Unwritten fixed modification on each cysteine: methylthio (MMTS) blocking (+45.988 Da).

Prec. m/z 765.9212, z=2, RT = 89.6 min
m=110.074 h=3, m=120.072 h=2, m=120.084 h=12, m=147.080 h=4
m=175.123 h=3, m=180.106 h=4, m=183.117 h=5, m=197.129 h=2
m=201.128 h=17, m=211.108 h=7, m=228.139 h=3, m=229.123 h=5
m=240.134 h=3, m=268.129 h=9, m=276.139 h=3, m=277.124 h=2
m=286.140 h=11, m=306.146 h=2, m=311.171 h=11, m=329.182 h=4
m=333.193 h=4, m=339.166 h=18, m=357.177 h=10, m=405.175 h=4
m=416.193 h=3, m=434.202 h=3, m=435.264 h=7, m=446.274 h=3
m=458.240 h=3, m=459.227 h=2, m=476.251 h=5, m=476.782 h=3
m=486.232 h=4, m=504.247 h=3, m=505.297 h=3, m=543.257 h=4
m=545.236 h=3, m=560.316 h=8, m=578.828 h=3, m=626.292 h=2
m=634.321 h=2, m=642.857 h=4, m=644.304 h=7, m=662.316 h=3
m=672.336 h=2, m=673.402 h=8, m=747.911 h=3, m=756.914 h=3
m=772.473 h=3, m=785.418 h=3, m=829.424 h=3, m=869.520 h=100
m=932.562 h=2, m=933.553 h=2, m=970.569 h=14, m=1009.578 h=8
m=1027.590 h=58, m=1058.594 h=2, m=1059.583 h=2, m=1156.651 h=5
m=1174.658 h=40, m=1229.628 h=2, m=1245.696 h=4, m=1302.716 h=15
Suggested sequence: EVGAFGTPVINLGTR [99%]
Chemical formula: C68H111N19O21
Precursor mass error: +5.0 ppm
Explained intensity: 77%
Bond coverage: 11 of 14
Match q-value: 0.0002
Protein match: Bifunctional UDP-N-acetylglucosamine 2-epimerase/N-acetylmannosamine kinase (Gne, O35826)
Position in protein: 307-321
Taxon: Rattus norvegicus
Residues whose order the peaks leave open: E1-V2, G13-R15
Annotated peaks:
197.13 → internal PV
211.11 → b2-18
268.13 → b3-18
286.14 → b3
306.15 → internal FGT
329.18 → a4
333.19 → y3
339.17 → b4-18
357.18 → b4
435.26 → y8^2+
446.27 → y4
476.25 → a5
476.78 → y9-18^2+
486.23 → b5-18
504.25 → b5
505.30 → y10-18^2+
543.26 → b6-18
560.32 → y5
578.83 → y11-18^2+
634.32 → a7
642.86 → y13-18^2+
644.30 → b7-18
662.32 → b7
673.40 → y6
756.91 → parent-18^2+
772.47 → y7
869.52 → y8
970.57 → y9
1009.58 → y10-18
1027.59 → y10
1156.65 → y11-18
1174.66 → y11
1245.70 → y12
1302.72 → y13

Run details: Derived from Rattus norvegicus. The sample: strain: BXH6 recombinant inbred; material: liver; genotype: wild type. Enzyme: trypsin. Fragmentation by HCD; spectra measured on Orbitrap Exploris 480.